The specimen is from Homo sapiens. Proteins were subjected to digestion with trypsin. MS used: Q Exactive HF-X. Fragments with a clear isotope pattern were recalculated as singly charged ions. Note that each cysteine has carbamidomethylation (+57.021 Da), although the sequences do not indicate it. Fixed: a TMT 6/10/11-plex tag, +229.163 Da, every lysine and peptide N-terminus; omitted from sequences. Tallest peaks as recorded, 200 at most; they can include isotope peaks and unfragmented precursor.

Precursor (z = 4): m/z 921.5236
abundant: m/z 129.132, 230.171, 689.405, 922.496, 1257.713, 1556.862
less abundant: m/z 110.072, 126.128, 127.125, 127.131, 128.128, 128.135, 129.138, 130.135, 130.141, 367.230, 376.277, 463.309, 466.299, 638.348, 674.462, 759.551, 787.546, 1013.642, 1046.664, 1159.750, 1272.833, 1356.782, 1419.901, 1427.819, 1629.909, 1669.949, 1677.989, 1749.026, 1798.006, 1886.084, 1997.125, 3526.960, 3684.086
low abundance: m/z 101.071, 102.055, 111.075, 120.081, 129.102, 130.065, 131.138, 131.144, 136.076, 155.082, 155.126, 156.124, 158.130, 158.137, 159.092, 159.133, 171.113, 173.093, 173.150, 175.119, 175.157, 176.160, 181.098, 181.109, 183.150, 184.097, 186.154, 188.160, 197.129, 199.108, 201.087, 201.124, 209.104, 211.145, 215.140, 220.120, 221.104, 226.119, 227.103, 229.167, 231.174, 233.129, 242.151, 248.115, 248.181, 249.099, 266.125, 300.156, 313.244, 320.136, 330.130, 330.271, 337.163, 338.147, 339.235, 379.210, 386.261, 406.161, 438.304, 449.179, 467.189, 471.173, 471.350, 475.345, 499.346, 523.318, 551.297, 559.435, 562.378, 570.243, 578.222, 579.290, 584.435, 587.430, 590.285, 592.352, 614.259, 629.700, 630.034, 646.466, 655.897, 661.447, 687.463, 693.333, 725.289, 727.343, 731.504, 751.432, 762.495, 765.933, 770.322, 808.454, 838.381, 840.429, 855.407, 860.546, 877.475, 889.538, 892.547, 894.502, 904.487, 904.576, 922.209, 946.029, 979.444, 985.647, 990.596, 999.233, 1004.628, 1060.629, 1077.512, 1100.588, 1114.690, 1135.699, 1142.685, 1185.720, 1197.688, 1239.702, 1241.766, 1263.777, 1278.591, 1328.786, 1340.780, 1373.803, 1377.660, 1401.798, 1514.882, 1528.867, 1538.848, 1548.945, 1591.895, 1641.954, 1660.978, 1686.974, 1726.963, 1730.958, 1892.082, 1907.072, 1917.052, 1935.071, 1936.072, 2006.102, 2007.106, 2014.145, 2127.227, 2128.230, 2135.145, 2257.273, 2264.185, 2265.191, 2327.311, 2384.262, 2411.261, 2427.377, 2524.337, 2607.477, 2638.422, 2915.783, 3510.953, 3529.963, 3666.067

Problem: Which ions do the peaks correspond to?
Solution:
ion	m/z
y1	376.277
y2	463.309
y3	592.352
y4	689.405
y5	1046.664
y6	1159.750
y7	1272.833
y8	1419.901
y9	1548.945
y10	1677.989
y11	1749.026
y12	1886.084
y13	2014.145
y14	2127.227
y16	2327.311
b1	587.430
b2	674.462
b3	787.546
b5	1013.642
b6	1142.685
b7	1257.713
b8	1356.782
b9	1427.819
b10	1556.862
b11	1669.949
b12	1798.006
b13	1935.071
b14	2006.102
b15	2135.145
b16	2264.185
b17	2411.261
b18	2524.337
y13-NH3	1997.125
b7-H2O	1239.702
b10-H2O	1538.848
b13-H2O	1917.052
a1	559.435
a2	646.466
a3	759.551
a5	985.647
a6	1114.690
a8	1328.786
a10	1528.867
a11	1641.954
a13	1907.072
internal VA	171.113
internal AE-CO	173.093
internal HA-CO	181.109
internal LP-CO	183.150
internal PE-CO	199.108
internal AE	201.087
internal SL	201.124
internal HA	209.104
internal LP	211.145
internal PE	227.103
internal IQ	242.151
internal QH	266.125
internal VAE	300.156
internal HAE-H2O	320.136
internal AEE	330.130
internal QHA	337.163
internal HAE	338.147
internal IQH	379.210
internal EEF	406.161
internal HAEE	467.189
internal PEED	471.173
internal IK	471.350
internal PEEDV	570.243
internal LIK	584.435
internal FLIK	731.504
immonium Q	101.071
immonium E	102.055
immonium H	110.072
immonium F	120.081
intact tag	230.171
tag reporter	126.128
tag reporter	127.125
tag reporter	127.131
tag reporter	128.128
tag reporter	128.135
tag reporter	129.132
tag reporter	129.138
tag reporter	130.135
tag reporter	130.141
tag reporter	131.138
tag reporter	131.144
immonium H 13C	111.075
intact tag 13C	231.174
b13 13C	1936.072
b14 13C	2007.106
y14 13C	2128.230
b16 13C	2265.191

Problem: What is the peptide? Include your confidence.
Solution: KSLPEEDVAEIQHAEEFLIKPESK
Certainty: 99%

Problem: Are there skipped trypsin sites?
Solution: The sequence shows 1: after K1.

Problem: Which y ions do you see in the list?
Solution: y1, y2, y3, y4, y5, y6, y7, y8, y9, y10, y11, y12, y13, y14 and y16.